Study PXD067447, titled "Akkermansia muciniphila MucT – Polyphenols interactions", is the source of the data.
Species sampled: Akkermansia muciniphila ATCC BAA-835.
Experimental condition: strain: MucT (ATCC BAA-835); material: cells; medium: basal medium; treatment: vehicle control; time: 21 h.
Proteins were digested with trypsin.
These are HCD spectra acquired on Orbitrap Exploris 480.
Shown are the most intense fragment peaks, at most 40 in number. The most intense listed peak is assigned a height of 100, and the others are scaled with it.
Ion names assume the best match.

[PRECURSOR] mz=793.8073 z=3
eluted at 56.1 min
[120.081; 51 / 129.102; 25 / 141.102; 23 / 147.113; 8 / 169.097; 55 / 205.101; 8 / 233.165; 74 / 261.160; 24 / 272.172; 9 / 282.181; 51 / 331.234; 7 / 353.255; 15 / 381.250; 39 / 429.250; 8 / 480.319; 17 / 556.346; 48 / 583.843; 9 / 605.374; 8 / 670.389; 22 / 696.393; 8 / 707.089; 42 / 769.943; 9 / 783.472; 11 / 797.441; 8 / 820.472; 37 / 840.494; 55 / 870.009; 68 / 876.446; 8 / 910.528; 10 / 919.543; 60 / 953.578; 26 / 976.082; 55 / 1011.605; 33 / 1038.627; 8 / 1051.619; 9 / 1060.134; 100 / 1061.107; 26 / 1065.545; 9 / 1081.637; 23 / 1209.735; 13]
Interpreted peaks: {"147.113": "y1", "331.234": "y3", "556.346": "y6", "670.389": "y7", "783.472": "y8", "840.494": "y9", "953.578": "y10", "1081.637": "y11", "1209.735": "y12", "605.374": "y12(2+)", "769.943": "y15(2+)", "820.472": "y16(2+)", "870.009": "y17(2+)", "919.543": "y18(2+)", "976.082": "y19(2+)", "1011.605": "y20(2+)", "1060.134": "y21(2+)", "707.089": "y21(3+)", "261.160": "b2", "429.250": "b4", "129.102": "y1-H2O", "910.528": "y18-H2O(2+)", "233.165": "a2", "141.102": "internal-PA-CO", "169.097": "internal-PA", "282.181": "internal-LPA", "381.250": "internal-PALV", "480.319": "internal-PALVV", "120.081": "imm F"}
Candidates:
1. FLPALVVTDTLKQLGLNPGAALK 99%
Modifications: none
Theoretical neutral mass: 2378.3937 Da
Share of listed intensity explained: 90%
Bond coverage: 16 of 22
Protein: Alpha-2-macroglobulin domain protein (Amuc_1565, B2ULJ9)
Order taken from the database: F1-L2, D9-L11, P18-A20, A21-L22